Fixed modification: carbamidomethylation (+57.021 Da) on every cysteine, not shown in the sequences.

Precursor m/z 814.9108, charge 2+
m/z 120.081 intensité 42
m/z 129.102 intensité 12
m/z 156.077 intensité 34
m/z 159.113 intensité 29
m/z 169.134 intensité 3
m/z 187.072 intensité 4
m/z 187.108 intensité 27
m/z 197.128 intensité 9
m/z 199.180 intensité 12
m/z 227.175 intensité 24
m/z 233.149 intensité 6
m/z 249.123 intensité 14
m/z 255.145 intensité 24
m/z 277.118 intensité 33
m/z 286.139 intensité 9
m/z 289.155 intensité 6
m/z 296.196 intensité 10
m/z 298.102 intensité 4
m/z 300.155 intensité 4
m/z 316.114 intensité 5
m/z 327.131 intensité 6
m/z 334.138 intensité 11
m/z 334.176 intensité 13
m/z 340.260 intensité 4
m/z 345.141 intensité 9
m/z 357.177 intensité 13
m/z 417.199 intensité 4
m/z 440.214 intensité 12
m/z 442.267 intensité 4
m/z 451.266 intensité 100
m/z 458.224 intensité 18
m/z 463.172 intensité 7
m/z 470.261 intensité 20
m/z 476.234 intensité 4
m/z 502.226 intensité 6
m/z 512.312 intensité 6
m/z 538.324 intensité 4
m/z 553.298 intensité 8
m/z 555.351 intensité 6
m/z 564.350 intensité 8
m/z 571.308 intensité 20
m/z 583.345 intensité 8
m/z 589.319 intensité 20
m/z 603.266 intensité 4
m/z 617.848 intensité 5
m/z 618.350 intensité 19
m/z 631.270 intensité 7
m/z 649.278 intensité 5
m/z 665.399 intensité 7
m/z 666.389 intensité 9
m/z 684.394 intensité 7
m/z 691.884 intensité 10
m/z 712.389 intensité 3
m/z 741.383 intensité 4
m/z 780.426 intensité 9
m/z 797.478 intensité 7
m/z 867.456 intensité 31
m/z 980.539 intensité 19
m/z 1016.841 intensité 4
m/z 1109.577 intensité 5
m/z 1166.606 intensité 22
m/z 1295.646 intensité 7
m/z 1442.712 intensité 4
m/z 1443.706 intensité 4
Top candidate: SVFEGELSDTIPVVH
How sure: 0.99
Other contenders: none found
Calculated mass: 1627.8094 Da | Precursor error: -1.4 ppm | Share of listed intensity explained: 62% | Species: Homo sapiens | Observed mass: 1627.807 Da | Termini: one end was not made by the enzyme
Interpreted peaks: 156.08 -> y1, 255.15 -> y2, 451.27 -> y4, 564.35 -> y5, 665.40 -> y6, 780.43 -> y7, 867.46 -> y8, 980.54 -> y9, 1109.58 -> y10, 1166.61 -> y11, 1295.65 -> y12, 1442.71 -> y13, 187.11 -> b2, 334.18 -> b3, 649.28 -> b6, 502.23 -> b5-H2O, 631.27 -> b6-H2O, 159.11 -> a2, 169.13 -> internal PV-CO, 187.07 -> internal EG, 197.13 -> internal PV, 249.12 -> internal FE-CO, 277.12 -> internal FE, 296.20 -> internal PVV, 298.10 -> internal EGE-H2O, 300.16 -> internal GEL, 316.11 -> internal EGE, 334.14 -> internal FEG, 417.20 -> internal LSDT, 120.08 -> imm. F, 1443.71 -> y13 iso1

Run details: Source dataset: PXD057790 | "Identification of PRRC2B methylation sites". Organism of origin: Homo sapiens. Sample details: strain: HEK 293T; extract: chymotrypsin digest. Protease for the digest: chymotrypsin. Instrument: Q Exactive (fragmentation by HCD).